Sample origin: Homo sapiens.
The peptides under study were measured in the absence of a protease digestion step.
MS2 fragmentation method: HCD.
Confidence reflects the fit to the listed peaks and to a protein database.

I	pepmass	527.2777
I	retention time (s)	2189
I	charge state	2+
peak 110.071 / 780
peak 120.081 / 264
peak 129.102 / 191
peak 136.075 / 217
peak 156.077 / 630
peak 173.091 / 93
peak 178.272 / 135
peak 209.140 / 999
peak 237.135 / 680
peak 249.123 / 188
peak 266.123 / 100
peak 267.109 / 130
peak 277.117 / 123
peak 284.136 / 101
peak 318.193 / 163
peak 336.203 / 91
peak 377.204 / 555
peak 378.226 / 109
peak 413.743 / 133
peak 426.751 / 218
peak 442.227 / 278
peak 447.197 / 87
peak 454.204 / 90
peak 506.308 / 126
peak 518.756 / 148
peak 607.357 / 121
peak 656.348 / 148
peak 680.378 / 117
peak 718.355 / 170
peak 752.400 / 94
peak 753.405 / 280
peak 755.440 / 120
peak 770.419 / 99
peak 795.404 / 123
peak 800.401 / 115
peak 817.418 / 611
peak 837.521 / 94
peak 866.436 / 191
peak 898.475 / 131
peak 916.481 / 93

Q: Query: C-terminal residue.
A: Histidine (H)

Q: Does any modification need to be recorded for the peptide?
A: No reportable modification.

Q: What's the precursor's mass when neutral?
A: M = (m/z − 1.00728) × 2 = 1052.541 Da.

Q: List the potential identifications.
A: HVVGITYQH
Posterior probability: 99%

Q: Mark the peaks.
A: 156.077 -> y1 +H, 284.136 -> y2 +Q, 447.197 -> y3 +Y, 718.355 -> y6 +GIT, 817.418 -> y7 +V, 916.481 -> y8 +V, 237.135 -> b2 +HV, 336.203 -> b3 +V, 506.308 -> b5 +GI, 607.357 -> b6 +T, 770.419 -> b7 +Y, 898.475 -> b8 +Q, 266.123 -> y2-H2O, 267.109 -> y2-NH3, 800.401 -> y7-NH3, 318.193 -> b3-H2O, 752.400 -> b7-H2O, 209.140 -> a2, 518.756 -> p-NH3++, 110.071 -> imm H, 136.075 -> imm Y

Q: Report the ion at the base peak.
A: m/z: 209.140 | Ion: a2 | Description: the first 2 residues (HV), charge 1+, minus CO

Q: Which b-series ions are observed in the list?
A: b2, b3, b5, b6, b7 and b8.